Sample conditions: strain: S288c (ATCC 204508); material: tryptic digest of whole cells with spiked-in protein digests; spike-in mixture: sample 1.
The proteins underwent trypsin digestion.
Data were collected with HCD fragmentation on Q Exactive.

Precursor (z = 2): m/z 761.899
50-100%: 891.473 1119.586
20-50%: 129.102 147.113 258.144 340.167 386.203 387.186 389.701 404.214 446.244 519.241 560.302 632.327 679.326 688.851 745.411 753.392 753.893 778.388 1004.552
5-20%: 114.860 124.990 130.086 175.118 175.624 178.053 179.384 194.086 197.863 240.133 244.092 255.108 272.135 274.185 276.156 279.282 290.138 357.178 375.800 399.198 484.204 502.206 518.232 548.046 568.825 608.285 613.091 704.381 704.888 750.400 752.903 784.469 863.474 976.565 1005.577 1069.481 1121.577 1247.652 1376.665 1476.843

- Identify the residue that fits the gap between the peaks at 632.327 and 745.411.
  The residue mass of leucine or isoleucine (L/I) is 113.084, which matches the gap of 113.084.

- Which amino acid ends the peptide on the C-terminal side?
  Lysine (K)

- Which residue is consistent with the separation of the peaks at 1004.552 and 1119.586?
  Gap of 115.034 observed, consistent with residue mass 115.027 for aspartate (D).

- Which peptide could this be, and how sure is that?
  DRAQHAVILDQEK (confident)

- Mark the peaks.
  y1-H2O at 129.10; y1-NH3 at 130.09; y1 at 147.11; int DQ at 244.09; b2-NH3 at 255.11; y2-H2O at 258.14; b2 at 272.14; y2 at 276.16; b6++ at 340.17; int LDQ at 357.18; y3-H2O at 386.20; y3-NH3 at 387.19; b7++ at 389.70; y3 at 404.21; b8++ at 446.24; y4-NH3 at 502.21; y4 at 519.24; b10++ at 560.30; b5 at 608.29; y5 at 632.33; b6 at 679.33; b12++ at 688.85; y12++ at 704.38; y12++ 13C at 704.89; y6 at 745.41; a7 at 750.40; parent-H2O++ at 752.90; parent-NH3++ at 753.39; parent-NH3++ 13C at 753.89; b7 at 778.39; b8 at 891.47; a9 at 976.57; b9 at 1004.55; b10 at 1119.59; b11 at 1247.65; b12 at 1376.67

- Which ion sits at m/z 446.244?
  The ion b8++ gives the peak at m/z 446.244; it corresponds to the first 8 residues (DRAQHAVI), charge 2+.

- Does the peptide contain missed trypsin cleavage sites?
  1 found, after R2.

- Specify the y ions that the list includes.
  y1, y2, y3, y4, y5, y6 and y12.